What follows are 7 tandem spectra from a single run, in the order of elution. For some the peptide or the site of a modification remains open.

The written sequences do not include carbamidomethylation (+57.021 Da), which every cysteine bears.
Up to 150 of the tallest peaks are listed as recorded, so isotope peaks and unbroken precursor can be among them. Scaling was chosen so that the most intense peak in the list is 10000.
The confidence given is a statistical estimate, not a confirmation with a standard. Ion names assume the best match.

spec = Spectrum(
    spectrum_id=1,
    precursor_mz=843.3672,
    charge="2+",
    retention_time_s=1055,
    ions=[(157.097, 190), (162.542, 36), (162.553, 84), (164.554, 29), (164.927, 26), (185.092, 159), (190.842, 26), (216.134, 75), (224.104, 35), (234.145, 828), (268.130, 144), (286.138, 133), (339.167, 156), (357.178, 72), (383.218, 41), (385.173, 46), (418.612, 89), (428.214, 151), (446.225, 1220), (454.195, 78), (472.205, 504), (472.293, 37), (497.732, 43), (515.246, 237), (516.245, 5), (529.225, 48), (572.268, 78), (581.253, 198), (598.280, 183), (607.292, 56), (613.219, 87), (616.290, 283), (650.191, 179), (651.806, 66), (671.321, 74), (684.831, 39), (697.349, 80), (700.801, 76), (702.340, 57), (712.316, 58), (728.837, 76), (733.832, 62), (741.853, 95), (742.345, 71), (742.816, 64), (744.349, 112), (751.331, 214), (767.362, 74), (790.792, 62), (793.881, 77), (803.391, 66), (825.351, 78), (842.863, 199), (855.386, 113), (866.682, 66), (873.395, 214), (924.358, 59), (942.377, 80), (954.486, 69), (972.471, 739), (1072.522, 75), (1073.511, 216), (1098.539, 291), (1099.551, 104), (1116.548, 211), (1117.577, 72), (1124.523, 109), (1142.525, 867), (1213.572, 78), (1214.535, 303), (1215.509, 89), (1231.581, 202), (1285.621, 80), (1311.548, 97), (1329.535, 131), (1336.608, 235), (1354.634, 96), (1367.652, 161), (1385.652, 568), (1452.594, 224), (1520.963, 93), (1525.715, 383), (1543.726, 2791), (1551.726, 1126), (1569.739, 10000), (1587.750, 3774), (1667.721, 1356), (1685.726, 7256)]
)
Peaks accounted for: {"234.145": "y2 +SK", "446.225": "y4 +PD", "613.219": "y5 +S(ph)", "942.377": "y8 +EVT", "1214.535": "y11 +GSK", "1329.535": "y12 +N(deam)", "700.801": "y13++ +A", "751.331": "y14++ +T", "185.092": "b2 +SP", "286.138": "b3 +T", "357.178": "b4 +A", "472.205": "b5 +N(deam)", "529.225": "b6 +G", "744.349": "b8 +SK", "873.395": "b9 +E", "972.471": "b10 +V", "1073.511": "b11 +T", "1452.594": "b14 +S(ph)PD", "216.134": "y2-H2O", "428.214": "y4-H2O", "515.246": "y5-H3PO4", "616.290": "y6-H3PO4", "924.358": "y8-H2O", "1116.548": "y11-H3PO4", "1231.581": "y12-H3PO4", "1311.548": "y12-H2O", "651.806": "y13-H3PO4++", "702.340": "y14-H3PO4++", "742.816": "y14-NH3++", "268.130": "b3-H2O", "339.167": "b4-H2O", "454.195": "b5-H2O", "855.386": "b9-H2O", "1142.525": "b12-H3PO4", "1354.634": "b14-H3PO4", "157.097": "a2", "1685.726": "p", "385.173": "PTAN(deam) internal", "516.245": "y5-H3PO4 M+1"}
First choice: SPTAN(deam)GSKEVTS(ph)PDSK
How sure: 90%
Mods: deamidation on N5 and phosphorylation on S12
Share of listed intensity explained: 40%
From protein: Microtubule-associated protein (map4l, A0A6P6JRA5)

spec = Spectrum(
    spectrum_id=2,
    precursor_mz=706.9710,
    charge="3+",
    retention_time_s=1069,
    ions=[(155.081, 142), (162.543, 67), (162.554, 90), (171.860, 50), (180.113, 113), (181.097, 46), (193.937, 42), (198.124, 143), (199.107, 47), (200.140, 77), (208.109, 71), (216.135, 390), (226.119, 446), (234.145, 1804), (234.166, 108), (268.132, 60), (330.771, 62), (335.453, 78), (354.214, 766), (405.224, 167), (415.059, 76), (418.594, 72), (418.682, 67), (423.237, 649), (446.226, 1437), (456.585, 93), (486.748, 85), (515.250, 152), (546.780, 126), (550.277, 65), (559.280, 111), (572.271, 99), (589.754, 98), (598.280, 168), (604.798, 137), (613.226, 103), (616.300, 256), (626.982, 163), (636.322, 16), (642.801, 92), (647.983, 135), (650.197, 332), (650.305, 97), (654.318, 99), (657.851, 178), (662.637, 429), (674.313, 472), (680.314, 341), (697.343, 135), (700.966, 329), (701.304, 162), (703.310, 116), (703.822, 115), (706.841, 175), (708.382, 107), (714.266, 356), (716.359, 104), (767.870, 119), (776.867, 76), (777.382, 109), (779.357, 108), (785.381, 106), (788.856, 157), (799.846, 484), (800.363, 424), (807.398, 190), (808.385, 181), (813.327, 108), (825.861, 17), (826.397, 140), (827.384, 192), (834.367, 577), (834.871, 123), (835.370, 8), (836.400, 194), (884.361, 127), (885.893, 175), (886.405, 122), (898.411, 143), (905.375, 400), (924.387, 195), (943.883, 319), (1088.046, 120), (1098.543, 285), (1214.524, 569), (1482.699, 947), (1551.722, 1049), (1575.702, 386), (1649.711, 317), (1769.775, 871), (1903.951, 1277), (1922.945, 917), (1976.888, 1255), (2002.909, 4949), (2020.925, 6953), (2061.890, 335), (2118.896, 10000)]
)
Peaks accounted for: {"234.145": "y2 +SK", "446.226": "y4 +PD", "613.226": "y5 +S(ph)", "714.266": "y6 +T", "813.327": "y7 +V", "1214.524": "y11", "799.846": "y15++", "2061.890": "y19", "155.081": "b2 +GP", "226.119": "b3 +A", "354.214": "b4 +K", "905.375": "b9", "703.310": "b14++", "216.135": "y2-H2O", "515.250": "y5-H3PO4", "616.300": "y6-H3PO4", "924.387": "y8-H2O", "486.748": "y9-H3PO4++", "834.367": "y16-H3PO4++", "898.411": "y17-H3PO4++", "208.109": "b3-H2O", "423.237": "b5-H3PO4", "807.398": "b9-H3PO4", "604.798": "b13-H3PO4++", "1575.702": "b16-H3PO4", "198.124": "a3", "674.313": "p-H3PO4+++", "700.966": "p-H2O+++", "2118.896": "p", "701.304": "p-H2O+++ M+1", "834.871": "y16-H3PO4++ M+1", "835.370": "y16-H3PO4++ M+2"}
First choice: GPAKS(ph)PTAN(deam)GSKEVTS(ph)PDSK
How sure: 90%
Mods: phosphorylation on S5, deamidation on N9 and phosphorylation on S16
Share of listed intensity explained: 45%
From protein: Microtubule-associated protein (map4l, A0A6P6JRA5)

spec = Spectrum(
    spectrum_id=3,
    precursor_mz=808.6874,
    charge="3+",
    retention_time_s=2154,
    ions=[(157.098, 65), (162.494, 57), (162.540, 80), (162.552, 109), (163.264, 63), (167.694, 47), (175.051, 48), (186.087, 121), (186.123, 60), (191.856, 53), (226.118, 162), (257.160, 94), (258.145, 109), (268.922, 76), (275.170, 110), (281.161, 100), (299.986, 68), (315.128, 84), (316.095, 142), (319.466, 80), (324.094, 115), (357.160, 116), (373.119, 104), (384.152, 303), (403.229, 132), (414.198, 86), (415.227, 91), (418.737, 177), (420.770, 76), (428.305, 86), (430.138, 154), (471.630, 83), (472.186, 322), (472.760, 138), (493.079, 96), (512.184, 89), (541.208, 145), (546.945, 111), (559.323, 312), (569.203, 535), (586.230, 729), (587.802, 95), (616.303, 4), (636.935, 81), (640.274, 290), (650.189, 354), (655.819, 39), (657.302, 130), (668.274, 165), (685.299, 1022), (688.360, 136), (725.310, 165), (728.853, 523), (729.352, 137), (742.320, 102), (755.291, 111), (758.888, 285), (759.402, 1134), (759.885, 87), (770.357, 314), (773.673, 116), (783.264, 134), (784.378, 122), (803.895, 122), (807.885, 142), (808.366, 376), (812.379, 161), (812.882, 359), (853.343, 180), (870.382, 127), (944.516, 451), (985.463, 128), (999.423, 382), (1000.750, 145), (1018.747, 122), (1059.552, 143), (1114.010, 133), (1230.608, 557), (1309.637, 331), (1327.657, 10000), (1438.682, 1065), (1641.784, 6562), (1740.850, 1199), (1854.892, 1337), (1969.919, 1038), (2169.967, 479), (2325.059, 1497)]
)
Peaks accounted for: {"275.170": "y2 +QK", "403.229": "y3 +Q", "559.323": "y5 +GV", "688.360": "y6 +E", "759.402": "y7 +A", "944.516": "y9 +GK", "472.760": "y9++", "1059.552": "y10 +N(deam)", "1230.608": "y13 +GGG", "1327.657": "y14 +P", "728.853": "y15++ +E", "1641.784": "y17 +GQ", "1740.850": "y18 +V", "1854.892": "y19 +N", "1969.919": "y20 +D", "985.463": "y20++", "157.098": "b2 +VG", "324.094": "b3 +S(ph)", "257.160": "y2-H2O", "258.145": "y2-NH3", "1309.637": "y14-H2O", "655.819": "y14-NH3++", "1438.682": "y15-H2O", "784.378": "y16-NH3++", "812.379": "y17-H2O++", "812.882": "y17-NH3++", "2169.967": "y22-H3PO4", "1114.010": "y23-H3PO4++", "226.118": "b3-H3PO4", "357.160": "b4-H3PO4", "472.186": "b5-H3PO4", "586.230": "b6-H3PO4", "685.299": "b7-H3PO4", "742.320": "b8-H3PO4", "870.382": "b9-H3PO4", "999.423": "b10-H3PO4", "186.087": "GQ internal", "186.123": "GK internal", "315.128": "GQE internal", "384.152": "PGGGN(deam) internal", "414.198": "VGQE internal", "729.352": "y15++ M+1"}
First choice: VGS(ph)MDNVGQEPGGGN(deam)GKAEGVQQK
How sure: 90%
Mods: phosphorylation on S3 and deamidation on N15
Share of listed intensity explained: 80%
From protein: Microtubule-associated protein (map4l, A0A6P6JRA5)

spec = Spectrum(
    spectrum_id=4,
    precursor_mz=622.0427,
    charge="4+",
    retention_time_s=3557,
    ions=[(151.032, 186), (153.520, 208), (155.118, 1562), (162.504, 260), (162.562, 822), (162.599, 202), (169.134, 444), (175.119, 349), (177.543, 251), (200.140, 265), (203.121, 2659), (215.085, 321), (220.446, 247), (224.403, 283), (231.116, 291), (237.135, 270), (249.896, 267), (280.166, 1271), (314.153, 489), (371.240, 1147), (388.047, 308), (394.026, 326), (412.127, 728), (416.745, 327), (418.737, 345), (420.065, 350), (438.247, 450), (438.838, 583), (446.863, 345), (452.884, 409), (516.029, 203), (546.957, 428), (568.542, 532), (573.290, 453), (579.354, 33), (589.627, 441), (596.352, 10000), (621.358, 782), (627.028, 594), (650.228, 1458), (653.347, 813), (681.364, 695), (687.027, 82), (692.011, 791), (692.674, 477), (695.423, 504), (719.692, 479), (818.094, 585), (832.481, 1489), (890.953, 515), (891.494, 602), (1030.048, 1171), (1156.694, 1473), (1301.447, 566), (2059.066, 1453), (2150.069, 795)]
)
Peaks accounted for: {"175.119": "y1 +R", "371.240": "y3 +PV", "596.352": "y5 +PQ", "695.423": "y6 +V", "832.481": "y7 +H", "416.745": "y7++", "1156.694": "y10 +PVK", "692.011": "y18+++", "231.116": "b2 +VM", "412.127": "b3 +T(ph)", "653.347": "y11-H2O++", "314.153": "b3-H3PO4", "203.121": "a2", "237.135": "HV internal"}
First choice: VMT(ph)PVTS(ph)GKTS(ph)PVKHVPQPVR
How sure: 35%
Other candidates: VMT(ph)PVT(ph)SGKTS(ph)PVKHVPQPVR (20%); VMT(ph)PVTSGKT(ph)S(ph)PVKHVPQPVR (15%); VMT(ph)PVT(ph)S(ph)GKTSPVKHVPQPVR (5%)

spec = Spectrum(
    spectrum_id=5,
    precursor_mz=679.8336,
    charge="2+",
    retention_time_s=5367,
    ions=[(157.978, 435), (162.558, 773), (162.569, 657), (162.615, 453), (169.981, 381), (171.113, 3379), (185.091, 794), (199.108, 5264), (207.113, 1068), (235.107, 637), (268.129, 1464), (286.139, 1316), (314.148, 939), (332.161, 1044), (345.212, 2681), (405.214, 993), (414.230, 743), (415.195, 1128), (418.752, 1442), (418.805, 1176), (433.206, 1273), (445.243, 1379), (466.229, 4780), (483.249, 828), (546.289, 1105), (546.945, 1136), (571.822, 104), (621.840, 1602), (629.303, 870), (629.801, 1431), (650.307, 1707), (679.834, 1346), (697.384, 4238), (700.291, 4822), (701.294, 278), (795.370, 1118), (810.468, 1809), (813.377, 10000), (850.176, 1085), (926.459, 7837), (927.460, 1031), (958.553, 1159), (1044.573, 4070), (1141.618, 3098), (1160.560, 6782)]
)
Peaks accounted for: {"345.212": "y3 +PTK", "700.291": "y6 +TSS(ph)", "813.377": "y7 +I", "926.459": "y8 +I", "1160.560": "y10 +SF", "629.303": "y11++ +P", "199.108": "b2 +TP", "286.139": "b3 +S", "433.206": "b4 +F", "546.289": "b5 +I", "414.230": "y4-H3PO4", "795.370": "y7-H2O", "268.129": "b3-H2O", "415.195": "b4-H2O", "171.113": "a2", "405.214": "a4", "679.834": "p++", "185.091": "PS internal", "207.113": "SF-CO internal", "235.107": "SF internal", "314.148": "PSF-H2O internal", "332.161": "PSF internal", "445.243": "PSFI internal", "701.294": "y6 M+1", "927.460": "y8 M+1"}
First choice: TPSFIITSS(ph)PTK
How sure: 90%
Mods: phosphorylation on S9
Share of listed intensity explained: 65%
From protein: Palmdelphin isoform X1 (palmdb, A0A6P6JF50)
Peptide ends: one end was not made by the enzyme

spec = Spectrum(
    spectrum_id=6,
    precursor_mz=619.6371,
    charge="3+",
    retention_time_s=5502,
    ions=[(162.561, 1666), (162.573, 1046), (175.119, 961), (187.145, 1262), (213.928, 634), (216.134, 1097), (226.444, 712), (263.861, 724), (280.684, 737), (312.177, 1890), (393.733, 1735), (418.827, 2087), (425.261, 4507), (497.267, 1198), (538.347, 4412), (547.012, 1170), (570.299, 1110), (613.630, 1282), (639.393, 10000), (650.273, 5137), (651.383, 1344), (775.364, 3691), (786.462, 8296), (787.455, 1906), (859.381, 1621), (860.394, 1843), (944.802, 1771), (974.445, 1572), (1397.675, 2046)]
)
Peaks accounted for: {"175.119": "y1 +R", "312.177": "y2 +H", "425.261": "y3 +I", "538.347": "y4 +I", "639.393": "y5 +T", "786.462": "y6 +F", "393.733": "y6++", "216.134": "b2 +SK", "859.381": "b8-H3PO4", "613.630": "p-NH3+++"}
First choice: SKS(ph)QTTEDLFTIIHR at M+1
How sure: 60%
Other candidates: SKSQTT(ph)EDLFTIIHR at M+1 (15%); SKSQT(ph)TEDLFTIIHR at M+1 (15%); S(ph)KSQTTEDLFTIIHR at M+1 (10%)

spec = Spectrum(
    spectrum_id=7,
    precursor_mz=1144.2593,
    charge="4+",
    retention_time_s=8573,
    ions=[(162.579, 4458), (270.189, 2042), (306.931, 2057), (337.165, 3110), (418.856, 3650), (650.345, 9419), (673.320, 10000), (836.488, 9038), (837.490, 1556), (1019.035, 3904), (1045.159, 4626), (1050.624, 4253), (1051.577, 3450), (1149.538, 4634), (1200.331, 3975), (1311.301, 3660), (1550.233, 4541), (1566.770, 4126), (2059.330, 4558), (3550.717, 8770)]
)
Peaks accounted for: {"1149.538": "y10", "270.189": "b2 +RL", "673.320": "b6", "337.165": "b6++"}
First choice: RLSDSNFMS(ph)NLPN(deam)GYMSDLQRPDPPQQSPAPVLS(ph)PGSQER
How sure: 35%
Other candidates: RLSDSNFMS(ph)N(deam)LPNGYMSDLQRPDPPQQSPAPVLS(ph)PGSQER (5%)

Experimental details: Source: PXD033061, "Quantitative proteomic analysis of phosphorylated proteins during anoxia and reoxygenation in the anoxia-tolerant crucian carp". The biological material was derived from Carassius carassius. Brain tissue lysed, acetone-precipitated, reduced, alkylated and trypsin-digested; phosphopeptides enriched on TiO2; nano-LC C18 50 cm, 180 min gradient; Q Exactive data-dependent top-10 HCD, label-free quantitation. Sample conditions: material: brain; extract: phosphopeptides (TiO2 enrichment). enzyme=trypsin. Tandem mass spectra were obtained on Q Exactive.